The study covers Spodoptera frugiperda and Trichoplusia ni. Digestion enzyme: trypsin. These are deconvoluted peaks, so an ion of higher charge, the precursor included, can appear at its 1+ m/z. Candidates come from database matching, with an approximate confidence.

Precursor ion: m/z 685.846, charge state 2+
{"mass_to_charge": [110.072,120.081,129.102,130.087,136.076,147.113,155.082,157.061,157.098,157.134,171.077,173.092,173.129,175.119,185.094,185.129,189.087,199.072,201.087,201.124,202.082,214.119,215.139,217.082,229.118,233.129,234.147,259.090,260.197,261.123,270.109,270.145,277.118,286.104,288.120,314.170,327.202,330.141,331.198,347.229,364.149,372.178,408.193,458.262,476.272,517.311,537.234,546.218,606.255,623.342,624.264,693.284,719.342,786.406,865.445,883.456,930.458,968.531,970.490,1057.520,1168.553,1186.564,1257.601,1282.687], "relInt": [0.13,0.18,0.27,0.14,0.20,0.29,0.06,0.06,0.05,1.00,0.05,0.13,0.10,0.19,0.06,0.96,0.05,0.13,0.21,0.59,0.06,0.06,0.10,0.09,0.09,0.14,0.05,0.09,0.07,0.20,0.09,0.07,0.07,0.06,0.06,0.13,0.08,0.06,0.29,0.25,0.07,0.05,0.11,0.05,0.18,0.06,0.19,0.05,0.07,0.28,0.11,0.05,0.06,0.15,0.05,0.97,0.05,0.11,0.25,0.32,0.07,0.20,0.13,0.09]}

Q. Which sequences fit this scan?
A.
1) LAESSPYFESLK 0.99

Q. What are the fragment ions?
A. 157.134 a2, 883.456 y7, 185.129 b2, 201.124 internal-SL, 1057.520 y9, 147.113 y1, 623.342 y5, 129.102 y1-18, 347.229 y3, 970.490 y8, 201.087 internal-AE, 136.076 immonium Y, 1186.564 y10, 261.123 internal-PY, 537.234 internal-PYFE, 120.081 immonium F, 476.272 y4, 786.406 y6, 233.129 internal-PY-28, 130.087 y1-17, 1257.601 y11, 199.072 internal-ES-18, 173.092 internal-AE-28, 314.170 b3, 408.193 internal-PYF, 624.264 internal-PYFES, 173.129 internal-SL-28, 217.082 internal-ES, 270.109 internal-AES-18, 1168.553 y10-18, 277.118 internal-FE, 364.149 internal-FES, 260.197 y2, 288.120 internal-AES, 185.094 internal-SP, 458.262 y4-18, 157.098 internal-SP-28, 189.087 internal-ES-28, 865.445 y7-18

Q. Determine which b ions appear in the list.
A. b2 and b3.

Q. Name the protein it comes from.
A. Heat shock protein 75 kDa, mitochondrial (Hsp75, A0A5Q0TYX0, Spodoptera frugiperda), residues 515 to 526 (other genes whose proteins hold it: 2).

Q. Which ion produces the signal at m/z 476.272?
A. The peak at m/z 476.272 is the ion y4, which here means the last 4 residues (ESLK), charge 1+.

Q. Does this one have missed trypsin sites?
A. No missed sites.